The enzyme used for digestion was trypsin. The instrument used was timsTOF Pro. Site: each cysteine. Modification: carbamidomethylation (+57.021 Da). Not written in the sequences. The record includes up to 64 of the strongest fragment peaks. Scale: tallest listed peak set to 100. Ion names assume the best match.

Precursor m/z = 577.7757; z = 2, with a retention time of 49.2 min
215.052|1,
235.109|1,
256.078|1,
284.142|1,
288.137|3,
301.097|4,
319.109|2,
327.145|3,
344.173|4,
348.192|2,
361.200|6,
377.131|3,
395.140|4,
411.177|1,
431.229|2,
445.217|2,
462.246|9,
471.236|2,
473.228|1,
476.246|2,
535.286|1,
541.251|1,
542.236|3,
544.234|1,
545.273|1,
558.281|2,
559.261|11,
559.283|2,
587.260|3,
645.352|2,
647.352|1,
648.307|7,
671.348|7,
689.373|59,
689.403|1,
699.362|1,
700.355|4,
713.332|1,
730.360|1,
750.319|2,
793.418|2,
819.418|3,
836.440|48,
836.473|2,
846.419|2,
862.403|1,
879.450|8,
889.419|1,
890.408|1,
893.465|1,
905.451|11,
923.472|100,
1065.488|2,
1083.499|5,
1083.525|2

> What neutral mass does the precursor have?
1153.537 Da; that is (m/z − 1.00728) times 2.

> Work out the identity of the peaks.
[(361.200, "y2"), (462.246, "y3"), (689.373, "y5"), (836.440, "y6"), (923.472, "y7"), (1083.499, "y8"), (319.109, "b3"), (344.173, "y2-NH3"), (445.217, "y3-NH3"), (558.281, "y4-H2O"), (559.261, "y4-NH3"), (819.418, "y6-NH3"), (1065.488, "y8-H2O"), (301.097, "b3-H2O"), (235.109, "int. SF"), (288.137, "int. TW"), (348.192, "int. SFI"), (377.131, "int. CSF-H2O"), (395.140, "int. CSF")]

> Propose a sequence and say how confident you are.
ACSFINTWR
Estimated confidence: 99%
Next best: n/a

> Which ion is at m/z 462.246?
The signal at m/z 462.246 corresponds to y3, namely the last 3 residues (TWR), charge 1+.

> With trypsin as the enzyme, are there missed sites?
None present.

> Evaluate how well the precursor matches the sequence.
With a calculated m/z of 577.7742, the error comes to +2.6 ppm.

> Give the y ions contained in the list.
y2, y3, y5, y6, y7 and y8.